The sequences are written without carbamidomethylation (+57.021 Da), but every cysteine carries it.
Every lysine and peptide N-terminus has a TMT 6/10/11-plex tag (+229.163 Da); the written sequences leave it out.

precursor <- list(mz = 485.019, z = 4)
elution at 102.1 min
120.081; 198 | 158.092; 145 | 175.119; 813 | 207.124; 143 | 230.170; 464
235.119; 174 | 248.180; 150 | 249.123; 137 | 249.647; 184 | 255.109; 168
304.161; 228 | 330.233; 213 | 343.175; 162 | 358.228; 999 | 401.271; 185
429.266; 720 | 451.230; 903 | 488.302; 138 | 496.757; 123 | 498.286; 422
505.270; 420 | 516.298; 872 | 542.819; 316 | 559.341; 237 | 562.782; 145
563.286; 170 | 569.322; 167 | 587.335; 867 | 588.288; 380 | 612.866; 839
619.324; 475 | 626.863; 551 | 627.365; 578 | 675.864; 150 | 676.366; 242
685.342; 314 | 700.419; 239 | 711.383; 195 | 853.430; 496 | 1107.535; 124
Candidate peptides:
#1 QASALIDRPAPHFER: 99%
Theoretical neutral mass: 1936.0482 Da; Intensity explained: 90%; Backbone bonds with an ion: 13 of 14; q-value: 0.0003; From protein: Protein 4.1 (EPB41, P11171); Organism: Homo sapiens; Measured neutral mass: 1936.047 Da; Order taken from the database: P9-A10
Explained peaks:
175.119 y1
304.161 y2
451.230 y3
588.288 y4
685.342 y5
343.175 y5(2+)
853.430 y7
505.270 y8(2+)
562.782 y9(2+)
619.324 y10(2+)
675.864 y11(2+)
711.383 y12(2+)
358.228 b1
429.266 b2
516.298 b3
587.335 b4
700.419 b5
542.819 b8(2+)
626.863 b10(2+)
158.092 y1-NH3
496.757 y8-NH3(2+)
1107.535 y9-NH3
498.286 b3-H2O
569.322 b4-H2O
330.233 a1
401.271 a2
488.302 a3
559.341 a4
207.124 internal PH-CO
235.119 internal PH
120.081 immonium F
230.170 tag ion
563.286 y9(2+) isotope
627.365 b10(2+) isotope
676.366 y11(2+) isotope

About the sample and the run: The biological source of the sample is Homo sapiens. Recorded for this sample: material: lung tissue; clinical group: never-smoker lung adenocarcinoma without EGFR or ALK alteration; extract: tryptic peptides, high-pH reversed-phase fraction, global proteome; fraction: 10. enzyme=trypsin. Acquisition: HCD on Q Exactive.